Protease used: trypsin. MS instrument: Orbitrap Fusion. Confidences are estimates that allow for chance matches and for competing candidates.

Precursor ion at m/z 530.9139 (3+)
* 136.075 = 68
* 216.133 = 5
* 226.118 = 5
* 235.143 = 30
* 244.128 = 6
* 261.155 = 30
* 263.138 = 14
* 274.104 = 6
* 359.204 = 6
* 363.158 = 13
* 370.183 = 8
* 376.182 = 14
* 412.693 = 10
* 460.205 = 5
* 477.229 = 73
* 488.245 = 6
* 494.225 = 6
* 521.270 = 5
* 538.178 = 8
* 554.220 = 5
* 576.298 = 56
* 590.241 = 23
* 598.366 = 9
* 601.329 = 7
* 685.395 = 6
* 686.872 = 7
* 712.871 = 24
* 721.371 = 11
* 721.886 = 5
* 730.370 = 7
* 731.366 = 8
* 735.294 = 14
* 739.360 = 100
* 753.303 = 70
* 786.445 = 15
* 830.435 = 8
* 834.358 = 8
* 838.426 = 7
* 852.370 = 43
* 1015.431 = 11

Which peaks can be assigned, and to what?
{"y2": 261.155, "y3": 376.182, "y4": 477.229, "y5": 576.298, "y6": 739.360, "y6++": 370.183, "y7": 838.426, "b2": 216.133, "b6": 590.241, "b7": 753.303, "b8": 852.370, "b9": 1015.431, "y2-NH3": 244.128, "y4-NH3": 460.205, "b7-H2O": 735.294, "b8-H2O": 834.358, "YV-CO internal": 235.143, "YV internal": 263.138, "imm Y": 136.075}

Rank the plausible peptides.
SKDGSDYVYVTDNK - secure, 99%

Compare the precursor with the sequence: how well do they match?
Since the calculated m/z is 530.9143, the error works out to -0.7 ppm.

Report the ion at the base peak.
m/z 739.360 is labelled y6, which refers to the last 6 residues (YVTDNK), charge 1+.

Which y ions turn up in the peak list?
y2, y3, y4, y5, y6 and y7.

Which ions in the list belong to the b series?
b2, b6, b7, b8 and b9.